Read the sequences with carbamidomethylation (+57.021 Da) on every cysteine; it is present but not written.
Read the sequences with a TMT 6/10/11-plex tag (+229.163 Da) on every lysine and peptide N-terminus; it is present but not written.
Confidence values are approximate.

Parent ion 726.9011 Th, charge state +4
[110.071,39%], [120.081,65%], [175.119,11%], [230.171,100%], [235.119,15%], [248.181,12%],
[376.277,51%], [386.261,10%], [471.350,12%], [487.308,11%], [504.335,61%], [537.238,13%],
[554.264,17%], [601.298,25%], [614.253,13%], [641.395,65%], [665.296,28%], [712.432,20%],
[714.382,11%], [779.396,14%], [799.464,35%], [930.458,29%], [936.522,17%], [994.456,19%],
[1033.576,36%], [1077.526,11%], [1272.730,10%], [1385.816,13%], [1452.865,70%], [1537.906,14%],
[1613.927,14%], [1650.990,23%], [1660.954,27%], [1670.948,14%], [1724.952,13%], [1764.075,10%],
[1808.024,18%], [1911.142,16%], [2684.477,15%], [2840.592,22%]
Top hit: CM(+15.99)QLTDFILKFPHSAHQK
Conf.: very strong
PTMs: oxidation on M2; Calculated mass: 2903.5759 Da; Mass error: -0.2 ppm; Backbone bonds with an ion: 14 of 17; From protein: Large ribosomal subunit protein eL14 (RPL14, P50914); Precursor neutral mass: 2903.575 Da
Peak annotations:
[110.071,39%] Imm-H, [120.081,65%] Imm-F, [175.119,11%] ?, [230.171,100%] whole tag, [235.119,15%] int PH, [248.181,12%] ?,
[376.277,51%] y1, [386.261,10%] ?, [471.350,12%] int LK, [487.308,11%] y2-17, [504.335,61%] y2, [537.238,13%] b2,
[554.264,17%] ?, [601.298,25%] b3-64, [614.253,13%] ?, [641.395,65%] y3, [665.296,28%] b3, [712.432,20%] y4,
[714.382,11%] b4-64, [779.396,14%] ?, [799.464,35%] y5, [930.458,29%] b6-64, [936.522,17%] y6, [994.456,19%] b6,
[1033.576,36%] y7, [1077.526,11%] b7-64, [1272.730,10%] ?, [1385.816,13%] ?, [1452.865,70%] ?, [1537.906,14%] y9,
[1613.927,14%] ?, [1650.990,23%] y10, [1660.954,27%] b10-64, [1670.948,14%] ?, [1724.952,13%] b10, [1764.075,10%] y11,
[1808.024,18%] b11-64, [1911.142,16%] y12, [2684.477,15%] ?, [2840.592,22%] ?

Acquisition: The biological source of the sample is Homo sapiens. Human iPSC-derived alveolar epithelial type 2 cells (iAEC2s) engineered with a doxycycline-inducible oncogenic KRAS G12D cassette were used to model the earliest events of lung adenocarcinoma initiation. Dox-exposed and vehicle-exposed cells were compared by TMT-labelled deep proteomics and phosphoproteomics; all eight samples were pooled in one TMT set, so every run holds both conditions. Sample details: strain: iPSC line with NKX2-1 GFP and SFTPC tdTomato reporters; material: iPSC-derived alveolar epithelial type 2 cells; genotype: doxycycline-inducible KRAS G12D in AAVS1; extract: whole proteome; tmt mix: doxycycline vs vehicle. Digestion of the proteins employed trypsin. The peptides were measured on Q Exactive HF-X. Fragments with a clear isotope pattern were recalculated as singly charged ions.